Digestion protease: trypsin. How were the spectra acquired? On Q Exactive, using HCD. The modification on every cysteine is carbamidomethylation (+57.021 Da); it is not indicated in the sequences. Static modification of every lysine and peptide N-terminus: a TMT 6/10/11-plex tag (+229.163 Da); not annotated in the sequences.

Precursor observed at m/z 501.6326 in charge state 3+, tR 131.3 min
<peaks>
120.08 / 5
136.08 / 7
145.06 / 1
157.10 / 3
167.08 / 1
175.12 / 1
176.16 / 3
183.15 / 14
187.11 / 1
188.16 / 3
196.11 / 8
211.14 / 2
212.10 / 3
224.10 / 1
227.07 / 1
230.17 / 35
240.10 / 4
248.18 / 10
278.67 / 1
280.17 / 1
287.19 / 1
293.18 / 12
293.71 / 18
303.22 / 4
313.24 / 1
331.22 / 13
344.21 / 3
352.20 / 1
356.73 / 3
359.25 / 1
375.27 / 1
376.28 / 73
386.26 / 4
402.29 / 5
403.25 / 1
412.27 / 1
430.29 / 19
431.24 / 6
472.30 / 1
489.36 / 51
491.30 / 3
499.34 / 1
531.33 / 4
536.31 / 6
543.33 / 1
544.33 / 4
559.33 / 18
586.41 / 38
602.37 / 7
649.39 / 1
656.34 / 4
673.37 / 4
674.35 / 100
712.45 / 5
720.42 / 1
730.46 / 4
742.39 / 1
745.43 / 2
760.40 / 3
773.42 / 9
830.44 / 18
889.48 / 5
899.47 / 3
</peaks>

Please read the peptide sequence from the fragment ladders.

For the precursor at m/z 501.6326 in charge state 3+, the neutral mass is 1501.876 Da.

Reading from the C-terminal end, the y series starts at water plus a proton (19.018):
y1 376.28: +357.26 = K(+229.16)
y2 489.36: +113.08 = L/I
y3 586.41: +97.05 = P
y5 730.46: +144.05 = a gap consistent with G + S
Spacing between the final y ion and MH+: 772.42 = a gap, not read here

b ladder, starting at 1.007 for a proton, read from the N-terminus:
b1 331.22: +330.21 = T with the terminal +229.16
b2 430.29: +99.07 = V
b3 559.33: +129.04 = E
b4 674.35: +115.02 = D
b5 773.42: +99.07 = V
b6 830.44: +57.02 = G

From b 830.44, y 586.41 and the neutral mass: 87.04 = S

Peptide: TVEDVGSPLK | calculated mass: 1501.876 Da. Note that the steps do not separate L from I.

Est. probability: 99%
Identified fragments: y1 376.28, y2 489.36, y3 586.41, y3(2+) 293.71, y5 730.46, b1 331.22, b2 430.29, b3 559.33, b4 674.35, b5 773.42, b6 830.44, y1-NH3 359.25, y5-H2O 712.45, y5-H2O(2+) 356.73, b2-H2O 412.27, b4-H2O 656.34, b7-H2O 899.47, a1 303.22, a2 402.29, a3 531.33, a5 745.43, int. GS 145.06, int. VG 157.10, int. PL-CO 183.15, int. PL 211.14, whole tag 230.17